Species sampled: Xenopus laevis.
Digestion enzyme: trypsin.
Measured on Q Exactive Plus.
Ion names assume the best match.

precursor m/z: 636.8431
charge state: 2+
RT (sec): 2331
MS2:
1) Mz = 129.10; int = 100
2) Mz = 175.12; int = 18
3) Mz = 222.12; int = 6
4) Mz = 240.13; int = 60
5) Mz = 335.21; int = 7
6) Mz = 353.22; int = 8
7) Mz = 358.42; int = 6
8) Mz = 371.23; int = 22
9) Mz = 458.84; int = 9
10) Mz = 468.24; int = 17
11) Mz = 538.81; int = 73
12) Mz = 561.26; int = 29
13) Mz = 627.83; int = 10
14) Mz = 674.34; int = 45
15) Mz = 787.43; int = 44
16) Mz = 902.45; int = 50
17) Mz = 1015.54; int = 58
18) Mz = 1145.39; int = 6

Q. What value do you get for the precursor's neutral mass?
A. The neutral mass is 1271.672 Da, from (m/z − 1.00728) × 2.

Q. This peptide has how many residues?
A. 10 residues long.

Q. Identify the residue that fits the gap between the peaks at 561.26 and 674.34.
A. The residue matching the gap of 113.08 is leucine or isoleucine (L/I), residue mass 113.08.

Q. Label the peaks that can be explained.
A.
y1 175.12
b2-H2O 240.13
b3-H2O 353.22
b3 371.23
b4-H2O 468.24
y4 561.26
p-H2O++ 627.83
y5 674.34
y6 787.43
y7 902.45
y8 1015.54

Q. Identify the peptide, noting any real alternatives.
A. EKLDILEQER (high, 99%)